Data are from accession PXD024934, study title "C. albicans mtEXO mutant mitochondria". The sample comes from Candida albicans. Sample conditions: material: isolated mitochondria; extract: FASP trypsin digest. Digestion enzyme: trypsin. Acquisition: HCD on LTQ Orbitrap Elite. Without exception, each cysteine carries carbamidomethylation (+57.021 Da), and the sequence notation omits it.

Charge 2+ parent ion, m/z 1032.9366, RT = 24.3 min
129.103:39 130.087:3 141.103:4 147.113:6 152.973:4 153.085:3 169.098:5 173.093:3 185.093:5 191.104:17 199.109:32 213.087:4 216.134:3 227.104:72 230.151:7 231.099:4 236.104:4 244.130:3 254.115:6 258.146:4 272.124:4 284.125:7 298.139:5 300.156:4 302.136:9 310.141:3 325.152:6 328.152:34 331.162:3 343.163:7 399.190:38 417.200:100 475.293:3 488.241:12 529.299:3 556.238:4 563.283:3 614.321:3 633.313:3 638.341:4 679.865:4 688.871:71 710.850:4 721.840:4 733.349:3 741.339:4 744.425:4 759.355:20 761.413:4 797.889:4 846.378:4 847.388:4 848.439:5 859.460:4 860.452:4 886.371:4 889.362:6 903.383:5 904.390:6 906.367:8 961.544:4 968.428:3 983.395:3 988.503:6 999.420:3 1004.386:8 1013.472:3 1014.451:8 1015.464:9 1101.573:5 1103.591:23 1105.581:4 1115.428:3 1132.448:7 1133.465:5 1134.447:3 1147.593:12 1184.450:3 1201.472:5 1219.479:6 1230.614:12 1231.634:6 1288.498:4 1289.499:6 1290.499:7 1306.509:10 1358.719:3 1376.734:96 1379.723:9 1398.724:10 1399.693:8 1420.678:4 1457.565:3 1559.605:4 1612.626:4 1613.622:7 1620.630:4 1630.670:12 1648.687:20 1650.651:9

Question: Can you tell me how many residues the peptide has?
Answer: Residues: 21.

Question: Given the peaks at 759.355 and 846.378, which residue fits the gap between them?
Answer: Gap 87.023: serine (S), residue mass 87.032.

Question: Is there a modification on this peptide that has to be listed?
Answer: Nope.

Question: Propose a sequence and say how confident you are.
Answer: {"SKDQNSNDDGASSPSSAPETA": "secure"}

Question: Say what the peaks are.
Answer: 191.10 y(2); 417.20 y(4); 488.24 y(5); 759.36 y(8); 846.38 y(9); 216.13 b(2); 331.16 b(3); 889.36 b(8); 1004.39 b(9); 1132.45 b(11); 1219.48 b(12); 1306.51 b(13); 1648.69 b(17); 173.09 y(2)-H2O; 302.14 y(3)-H2O; 399.19 y(4)-H2O; 741.34 y(8)-H2O; 199.11 b(2)-NH3; 556.24 b(5)-NH3; 1115.43 b(11)-NH3; 1201.47 b(12)-H2O; 1288.50 b(13)-H2O; 1289.50 b(13)-NH3; 1559.61 b(16)-H2O; 1630.67 b(17)-H2O; 254.12 internal SSP-H2O; 272.12 internal SSP; 298.14 internal APE; 310.14 internal PET-H2O; 328.15 internal PET; 343.16 internal ASSP; 847.39 y(9) isotope; 1290.50 b(13)-NH3 isotope

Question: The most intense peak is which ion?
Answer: For m/z 417.200, the assignment is y(4): the last 4 residues (PETA), charge 1+.

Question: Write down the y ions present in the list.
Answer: y2, y4, y5, y8 and y9.

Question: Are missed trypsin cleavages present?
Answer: Yes, 1: after K2.

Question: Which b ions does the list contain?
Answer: b2, b3, b8, b9, b11, b12, b13 and b17.